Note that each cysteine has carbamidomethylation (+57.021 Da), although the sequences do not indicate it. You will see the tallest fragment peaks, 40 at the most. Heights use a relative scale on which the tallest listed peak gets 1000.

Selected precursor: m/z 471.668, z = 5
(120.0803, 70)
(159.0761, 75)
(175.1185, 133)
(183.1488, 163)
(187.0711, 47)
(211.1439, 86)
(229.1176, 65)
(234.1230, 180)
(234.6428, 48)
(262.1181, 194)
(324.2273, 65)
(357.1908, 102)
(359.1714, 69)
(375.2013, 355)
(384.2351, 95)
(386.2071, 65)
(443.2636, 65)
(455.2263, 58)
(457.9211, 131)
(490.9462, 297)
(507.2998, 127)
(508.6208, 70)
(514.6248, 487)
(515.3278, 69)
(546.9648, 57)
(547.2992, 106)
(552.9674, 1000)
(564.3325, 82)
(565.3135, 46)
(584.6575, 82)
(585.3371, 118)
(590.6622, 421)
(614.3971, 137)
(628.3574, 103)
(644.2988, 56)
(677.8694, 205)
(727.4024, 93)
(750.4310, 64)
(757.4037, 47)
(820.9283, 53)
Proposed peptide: NFLPLLDAVSRDFVSVLHRR (0.99)
Modifications: none; Matched intensity: 84%; Source protein: Cholesterol side-chain cleavage enzyme, mitochondrial (CYP11A1, P05108); Observed mass: 2353.304 Da
Fragment assignments: 552.9674: y_14^3; 514.6248: y_13^3; 590.6622: y_15^3; 375.2013: b_3; 490.9462: y_12^3; 677.8694: y_11-17^2; 262.1181: b_2; 234.1230: a_2; 183.1488: int LP-28; 175.1185: y_1; 457.9211: y_11^3; 507.2998: y_8^2; 585.3371: b_5; 628.3574: y_16^3; 357.1908: b_3-18; 384.2351: y_6^2; 727.4024: b_19^3; 211.1439: int LP; 564.3325: y_4-17; 159.0761: int DA-28; 120.0803: immonium F; 229.1176: int LD; 324.2273: int LPL; 750.4310: y_6-17; 455.2263: b_4-17; 234.6428: y_3^2; 187.0711: int DA

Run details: Sampled organism(s): Homo sapiens. Sample conditions: clinical group: histologically normal; time: fetal; material: testis; extract: basic reversed-phase peptide fractionation; method: basic reversed-phase fractionation, LTQ Orbitrap Elite; fraction: 04. The proteins had been digested by trypsin. Ion dissociation was performed by HCD.